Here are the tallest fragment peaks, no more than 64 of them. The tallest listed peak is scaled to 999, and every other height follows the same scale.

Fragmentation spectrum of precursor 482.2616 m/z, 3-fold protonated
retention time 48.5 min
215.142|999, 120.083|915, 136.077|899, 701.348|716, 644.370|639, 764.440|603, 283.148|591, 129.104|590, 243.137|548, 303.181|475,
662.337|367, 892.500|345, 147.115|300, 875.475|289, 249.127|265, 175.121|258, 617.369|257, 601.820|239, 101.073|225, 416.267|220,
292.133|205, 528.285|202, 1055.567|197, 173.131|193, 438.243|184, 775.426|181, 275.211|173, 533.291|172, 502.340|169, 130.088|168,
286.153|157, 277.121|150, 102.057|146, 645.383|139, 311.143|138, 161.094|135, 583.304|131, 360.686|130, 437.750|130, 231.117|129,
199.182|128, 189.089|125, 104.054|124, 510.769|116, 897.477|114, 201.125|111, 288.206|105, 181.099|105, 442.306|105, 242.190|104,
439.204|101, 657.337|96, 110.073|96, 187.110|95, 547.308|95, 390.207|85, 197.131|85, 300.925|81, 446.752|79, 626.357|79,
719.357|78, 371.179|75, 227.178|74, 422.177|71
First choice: LEFYQFDNLKK
Match confidence: secure, 99%
Chemical formula: C69H101N15O19; Calculated monoisotopic mass: 1443.7398 Da; Bond coverage: 8 of 10; Protein match: Type III restriction-modification system DNA endonuclease res (hsdR, A0A1Z5AXF8); Residues: 500-510
Fragment ions: a(2) = 215.142 | F immonium = 120.083 | Y immonium = 136.077 | y(6) = 764.440 | internal-FY-CO = 283.148 | y(1)-H2O = 129.104 | b(2) = 243.137 | y(7) = 892.500 | y(1) = 147.115 | y(7)-NH3 = 875.475 | internal-EF-CO = 249.127 | y(5) = 617.369 | y(9)++ = 601.820 | Q immonium = 101.073 | internal-YQ = 292.133 | y(8)++ = 528.285 | y(8) = 1055.567 | y(7)-NH3++ = 438.243 | y(2) = 275.211 | y(4) = 502.340 | y(1)-NH3 = 130.088 | internal-EF = 277.121 | E immonium = 102.057 | internal-FY = 311.143 | y(7)-H2O++ = 437.750 | internal-LK = 242.190 | internal-FYQ = 439.204 | y(10)-H2O++ = 657.337 | b(3) = 390.207 | y(7)++ = 446.752

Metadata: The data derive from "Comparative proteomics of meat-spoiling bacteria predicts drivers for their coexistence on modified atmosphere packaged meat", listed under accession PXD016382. Proteolytic enzyme: trypsin. Instrument and fragmentation method: Q Exactive HF-X, HCD.